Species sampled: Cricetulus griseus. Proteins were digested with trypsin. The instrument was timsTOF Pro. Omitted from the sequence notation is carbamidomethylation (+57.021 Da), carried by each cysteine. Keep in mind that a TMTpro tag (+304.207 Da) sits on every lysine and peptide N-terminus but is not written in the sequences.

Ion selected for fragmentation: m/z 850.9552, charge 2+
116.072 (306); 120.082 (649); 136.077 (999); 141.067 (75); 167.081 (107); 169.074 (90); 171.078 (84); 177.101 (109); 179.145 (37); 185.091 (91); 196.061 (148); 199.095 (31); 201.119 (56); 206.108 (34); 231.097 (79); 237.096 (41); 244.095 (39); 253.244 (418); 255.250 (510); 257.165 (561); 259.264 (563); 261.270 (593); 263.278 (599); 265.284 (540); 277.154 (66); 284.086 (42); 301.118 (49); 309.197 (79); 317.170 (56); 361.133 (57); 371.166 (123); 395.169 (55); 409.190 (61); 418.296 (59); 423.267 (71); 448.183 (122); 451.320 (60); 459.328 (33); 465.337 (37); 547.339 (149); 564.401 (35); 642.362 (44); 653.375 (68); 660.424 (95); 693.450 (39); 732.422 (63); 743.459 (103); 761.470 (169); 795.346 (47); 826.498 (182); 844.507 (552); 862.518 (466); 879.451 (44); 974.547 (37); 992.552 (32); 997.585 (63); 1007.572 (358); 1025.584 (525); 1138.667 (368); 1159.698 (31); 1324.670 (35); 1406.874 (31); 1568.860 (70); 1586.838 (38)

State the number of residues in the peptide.
Its length is 12 residues.

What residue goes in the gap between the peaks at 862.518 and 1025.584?
The observed gap, 163.066, agrees with the residue mass of tyrosine (Y), 163.063.

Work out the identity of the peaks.
116.072: y1
120.082: imm. F
136.077: imm. Y
231.097: y2
277.154: YL internal
418.296: b1
448.183: FGQD internal
547.339: b2
660.424: b3
743.459: b4-H2O
761.470: b4
844.507: b5-H2O
862.518: b5
997.585: a6
1007.572: b6-H2O
1025.584: b6
1138.667: b7

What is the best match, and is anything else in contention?
LELTTYLFGQDP
Confidence: 0.99
Runners-up: n/a

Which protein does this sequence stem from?
Sigma non-opioid intracellular receptor 1 (Sigmar1, A0A3L7I3A5), residues 212 to 223.